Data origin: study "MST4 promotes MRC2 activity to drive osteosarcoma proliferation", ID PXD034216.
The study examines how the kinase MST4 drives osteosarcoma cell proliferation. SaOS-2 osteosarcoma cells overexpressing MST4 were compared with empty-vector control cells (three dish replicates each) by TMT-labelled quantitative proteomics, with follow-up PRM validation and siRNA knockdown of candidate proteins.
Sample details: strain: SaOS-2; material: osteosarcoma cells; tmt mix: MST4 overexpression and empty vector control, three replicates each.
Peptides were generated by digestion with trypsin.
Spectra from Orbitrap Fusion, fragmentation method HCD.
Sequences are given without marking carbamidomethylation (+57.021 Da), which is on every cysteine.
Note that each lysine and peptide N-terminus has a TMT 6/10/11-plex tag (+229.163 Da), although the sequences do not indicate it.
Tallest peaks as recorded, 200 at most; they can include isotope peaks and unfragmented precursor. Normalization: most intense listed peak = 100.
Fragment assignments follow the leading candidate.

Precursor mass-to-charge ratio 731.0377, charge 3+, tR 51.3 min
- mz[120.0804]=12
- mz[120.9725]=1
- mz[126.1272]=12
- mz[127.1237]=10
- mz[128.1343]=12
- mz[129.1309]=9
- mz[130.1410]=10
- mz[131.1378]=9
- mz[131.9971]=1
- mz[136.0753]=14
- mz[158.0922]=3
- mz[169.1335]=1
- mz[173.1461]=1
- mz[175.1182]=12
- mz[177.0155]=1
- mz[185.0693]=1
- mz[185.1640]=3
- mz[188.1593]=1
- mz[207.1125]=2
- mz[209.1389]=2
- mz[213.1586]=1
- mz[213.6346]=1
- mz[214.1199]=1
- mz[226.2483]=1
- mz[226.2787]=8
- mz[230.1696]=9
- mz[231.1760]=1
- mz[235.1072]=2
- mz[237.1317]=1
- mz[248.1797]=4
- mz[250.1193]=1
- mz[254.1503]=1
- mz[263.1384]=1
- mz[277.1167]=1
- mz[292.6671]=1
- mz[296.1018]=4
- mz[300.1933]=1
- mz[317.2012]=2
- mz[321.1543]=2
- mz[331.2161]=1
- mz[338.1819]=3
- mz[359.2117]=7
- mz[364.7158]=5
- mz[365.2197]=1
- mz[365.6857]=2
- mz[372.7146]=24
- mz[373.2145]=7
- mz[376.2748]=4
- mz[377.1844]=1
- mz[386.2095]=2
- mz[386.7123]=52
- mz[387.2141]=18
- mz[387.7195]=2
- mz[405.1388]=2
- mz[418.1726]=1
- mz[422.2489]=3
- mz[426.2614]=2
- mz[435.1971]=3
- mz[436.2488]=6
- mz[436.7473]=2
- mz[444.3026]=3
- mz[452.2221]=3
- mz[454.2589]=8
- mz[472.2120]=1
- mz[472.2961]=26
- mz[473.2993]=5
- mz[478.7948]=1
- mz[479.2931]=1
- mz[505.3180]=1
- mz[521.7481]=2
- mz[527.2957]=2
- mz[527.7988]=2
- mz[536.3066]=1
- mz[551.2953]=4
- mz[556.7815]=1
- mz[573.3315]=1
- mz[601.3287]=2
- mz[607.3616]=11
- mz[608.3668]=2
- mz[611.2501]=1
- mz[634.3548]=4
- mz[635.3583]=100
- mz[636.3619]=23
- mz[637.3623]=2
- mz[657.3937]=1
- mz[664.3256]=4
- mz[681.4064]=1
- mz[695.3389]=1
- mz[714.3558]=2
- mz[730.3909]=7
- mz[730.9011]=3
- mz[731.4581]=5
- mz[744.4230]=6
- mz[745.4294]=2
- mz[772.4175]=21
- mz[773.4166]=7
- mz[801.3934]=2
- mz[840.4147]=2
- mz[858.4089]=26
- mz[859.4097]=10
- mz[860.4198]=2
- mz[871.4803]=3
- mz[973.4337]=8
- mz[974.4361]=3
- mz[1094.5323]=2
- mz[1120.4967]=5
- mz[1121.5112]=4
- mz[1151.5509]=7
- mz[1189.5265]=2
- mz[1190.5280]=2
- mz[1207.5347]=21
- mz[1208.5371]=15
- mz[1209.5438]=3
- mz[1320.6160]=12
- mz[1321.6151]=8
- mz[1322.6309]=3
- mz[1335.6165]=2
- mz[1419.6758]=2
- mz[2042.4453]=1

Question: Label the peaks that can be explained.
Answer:
175.1182	y1
338.1819	y2
452.2221	y3
551.2953	y4
714.3558	y5
801.3934	y6
858.4089	y7
973.4337	y8
1120.4967	y9
1207.5347	y10
1320.6160	y11
1419.6758	y12
359.2117	b1
472.2961	b2
635.3583	b3
772.4175	b4
386.7123	b4++
871.4803	b5
436.2488	b5++
536.3066	b7++
158.0922	y1-NH3
321.1543	y2-NH3
435.1971	y3-NH3
1189.5265	y10-H2O
527.2957	b7-H2O++
331.2161	a1
444.3026	a2
607.3616	a3
744.4230	a4
185.1640	int(VI-CO)
207.1125	int(SF-CO)
209.1389	int(HV-CO)
213.1586	int(VI)
214.1199	int(VN)
235.1072	int(SF)
237.1317	int(HV)
263.1384	int(YV)
300.1933	int(VIS)
120.0804	Imm-F
136.0753	Imm-Y
230.1696	tag ion
126.1272	tag reporter
127.1237	tag reporter
128.1343	tag reporter
129.1309	tag reporter
130.1410	tag reporter
131.1378	tag reporter
387.2141	b4++ iso1
387.7195	b4++ iso2
436.7473	b5++ iso1
473.2993	b2 iso1
527.7988	b7-H2O++ iso1
608.3668	a3 iso1
636.3619	b3 iso1
637.3623	b3 iso2
745.4294	a4 iso1
773.4166	b4 iso1
859.4097	y7 iso1
860.4198	y7 iso2
974.4361	y8 iso1
1190.5280	y10-H2O iso1
1208.5371	y10 iso1
1209.5438	y10 iso2
1321.6151	y11 iso1

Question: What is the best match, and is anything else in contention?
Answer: ELYHVISFDGSYVNYR
Match probability: 99%
Could also be: none

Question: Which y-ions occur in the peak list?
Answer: y1, y2, y3, y4, y5, y6, y7, y8, y9, y10, y11 and y12.

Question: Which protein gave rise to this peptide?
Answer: DNA-directed RNA polymerase II subunit RPB1 (POLR2A, P24928), residues 1381 to 1396.

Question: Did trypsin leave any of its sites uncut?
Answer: None were missed.